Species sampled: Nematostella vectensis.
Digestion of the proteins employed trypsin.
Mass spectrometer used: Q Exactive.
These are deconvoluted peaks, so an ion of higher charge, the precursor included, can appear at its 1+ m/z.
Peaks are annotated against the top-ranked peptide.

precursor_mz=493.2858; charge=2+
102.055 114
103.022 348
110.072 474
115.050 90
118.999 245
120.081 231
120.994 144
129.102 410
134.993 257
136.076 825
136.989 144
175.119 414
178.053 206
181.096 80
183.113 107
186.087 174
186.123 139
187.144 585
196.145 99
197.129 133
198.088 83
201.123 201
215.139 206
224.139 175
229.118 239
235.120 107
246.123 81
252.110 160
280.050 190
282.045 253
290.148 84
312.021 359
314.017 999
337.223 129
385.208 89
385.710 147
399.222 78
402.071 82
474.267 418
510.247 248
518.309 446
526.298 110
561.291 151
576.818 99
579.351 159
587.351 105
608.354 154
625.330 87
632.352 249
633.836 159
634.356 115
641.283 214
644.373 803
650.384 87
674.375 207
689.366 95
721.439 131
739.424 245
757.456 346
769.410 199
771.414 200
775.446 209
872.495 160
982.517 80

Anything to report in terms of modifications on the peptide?
No.

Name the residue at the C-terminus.
Arginine (R)

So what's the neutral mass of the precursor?
984.557 Da, which is the difference m/z − 1.00728 multiplied by 2.

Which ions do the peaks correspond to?
* 175.12 = y1
* 290.15 = y2
* 474.27 = y4
* 587.35 = y5
* 644.37 = y6
* 757.46 = y7
* 229.12 = b2
* 399.22 = b4
* 201.12 = a2

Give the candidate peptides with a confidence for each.
LDIGIALDR
Match confidence: 0.99
Also possible: none close

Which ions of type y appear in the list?
y1, y2, y4, y5, y6 and y7.

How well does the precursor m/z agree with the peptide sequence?
Expected m/z 493.2875; deviation -3.4 ppm.

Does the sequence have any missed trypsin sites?
The peptide contains none.

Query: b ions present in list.
b2 and b4.